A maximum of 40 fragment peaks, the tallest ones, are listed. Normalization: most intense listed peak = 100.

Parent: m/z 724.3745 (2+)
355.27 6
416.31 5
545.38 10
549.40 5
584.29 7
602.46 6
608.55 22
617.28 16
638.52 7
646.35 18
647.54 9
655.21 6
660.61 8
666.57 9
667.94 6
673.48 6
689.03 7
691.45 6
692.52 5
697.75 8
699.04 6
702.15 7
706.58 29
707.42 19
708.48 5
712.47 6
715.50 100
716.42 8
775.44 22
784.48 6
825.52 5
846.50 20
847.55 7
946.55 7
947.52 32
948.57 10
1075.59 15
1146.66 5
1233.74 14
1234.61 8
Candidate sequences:
1) TISAQTAETEQIR (firm)
Molecular formula: C59H102N18O24 | Theoretical neutral mass: 1446.7314 Da | Error: +2.1 ppm | Intensity explained: 69% | Cleavages seen: 9 of 12 | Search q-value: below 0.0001 | Measured neutral mass: 1446.734 Da | Residues the ladder does not order: T1-I2, Q11-R13
Peak labels: y3 416.31; y4 545.38; y5 646.35; y6 775.44; y7 846.50; y8 947.52; y9 1075.59; y10 1146.66; y11 1233.74; y11++ 617.28; b6 602.46; b7 673.48; y11-H2O++ 608.55; b4-H2O 355.27; b6-H2O 584.29; b8-H2O 784.48; p-H2O++ 715.50; y5 isotope 647.54; y7 isotope 847.55; y8 isotope 948.57; y11 isotope 1234.61

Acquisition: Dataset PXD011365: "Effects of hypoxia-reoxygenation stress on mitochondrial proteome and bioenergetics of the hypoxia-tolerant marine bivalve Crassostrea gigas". This sample is of Magallana gigas origin. Protease used: trypsin. Fragment tolerance: 0.5 m/z.